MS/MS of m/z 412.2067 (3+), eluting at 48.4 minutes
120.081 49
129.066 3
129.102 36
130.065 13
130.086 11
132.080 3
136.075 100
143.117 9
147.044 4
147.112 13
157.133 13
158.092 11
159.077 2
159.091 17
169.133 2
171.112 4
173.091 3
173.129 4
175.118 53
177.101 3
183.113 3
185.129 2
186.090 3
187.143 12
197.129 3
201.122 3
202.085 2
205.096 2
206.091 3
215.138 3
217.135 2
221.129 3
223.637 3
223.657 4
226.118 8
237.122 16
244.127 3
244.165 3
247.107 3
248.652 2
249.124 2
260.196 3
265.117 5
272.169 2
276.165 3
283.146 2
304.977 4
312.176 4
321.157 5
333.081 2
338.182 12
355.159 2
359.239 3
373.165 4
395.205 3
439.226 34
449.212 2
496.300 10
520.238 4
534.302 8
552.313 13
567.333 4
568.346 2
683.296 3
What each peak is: y1 at 175.118, y2 at 338.182, y3 at 439.226, y4 at 552.313, b2 at 244.127, b3 at 373.165, b4 at 520.238, b5 at 683.296, b7 2+ at 449.212, y1-NH3 at 158.092, y2-NH3 at 321.157, y4-H2O at 534.302, b2-H2O at 226.118, b3-H2O at 355.159, int LT-CO at 187.143, int LT-H2O at 197.129, int LT at 215.138, int TY-CO at 237.122, int TY-H2O at 247.107, int TY at 265.117, Imm-F at 120.081, Imm-Y at 136.075
Candidate sequences:
- DKEFYLTYR: 0.99
Modifications: none
Calculated mass: 1233.6030 Da
Share of listed intensity explained: 62%
Backbone bonds with an ion: 7 of 8
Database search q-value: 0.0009
Organism: Mus musculus
Observed mass: 1233.598 Da

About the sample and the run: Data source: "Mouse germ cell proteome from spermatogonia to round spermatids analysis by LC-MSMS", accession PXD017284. The sample was obtained from Mus musculus. Experimental condition: material: male germ cells; fraction: fraction 2. Digested with trypsin. Mass spectrometer: Q Exactive HF. Fragmentation method: HCD.